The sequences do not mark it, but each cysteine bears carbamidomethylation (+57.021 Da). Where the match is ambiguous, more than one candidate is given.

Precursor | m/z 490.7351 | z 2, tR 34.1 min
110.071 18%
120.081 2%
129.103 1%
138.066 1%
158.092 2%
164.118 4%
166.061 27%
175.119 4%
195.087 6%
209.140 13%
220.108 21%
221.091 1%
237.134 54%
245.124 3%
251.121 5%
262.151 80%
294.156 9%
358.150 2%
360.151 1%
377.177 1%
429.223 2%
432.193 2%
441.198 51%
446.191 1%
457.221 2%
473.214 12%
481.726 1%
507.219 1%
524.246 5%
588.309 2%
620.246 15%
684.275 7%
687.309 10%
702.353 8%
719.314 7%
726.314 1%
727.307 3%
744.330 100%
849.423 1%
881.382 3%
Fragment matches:
175.119 → y1
262.151 → y2
377.177 → y3
524.246 → y4
687.309 → y5
744.330 → y6
881.382 → y7
441.198 → y7²⁺
237.134 → b2
294.156 → b3
457.221 → b4
719.314 → b6
158.092 → y1-NH3
245.124 → y2-NH3
360.151 → y3-NH3
507.219 → y4-NH3
726.314 → y6-H2O
727.307 → y6-NH3
432.193 → y7-H2O²⁺
220.108 → b4-H2O²⁺
209.140 → a2
429.223 → a4
481.726 → prec-H2O²⁺
195.087 → int. HG
221.091 → int. GY
358.150 → int. HGY
110.071 → immonium H
120.081 → immonium F
Interpretation: VHGYFDSR, probability 0.99
PTMs: none
Monoisotopic mass: 979.4512 Da
Error: +4.6 ppm
Cleavages seen: 7 of 7

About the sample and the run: Organism: Homo sapiens. Ion dissociation was performed by HCD.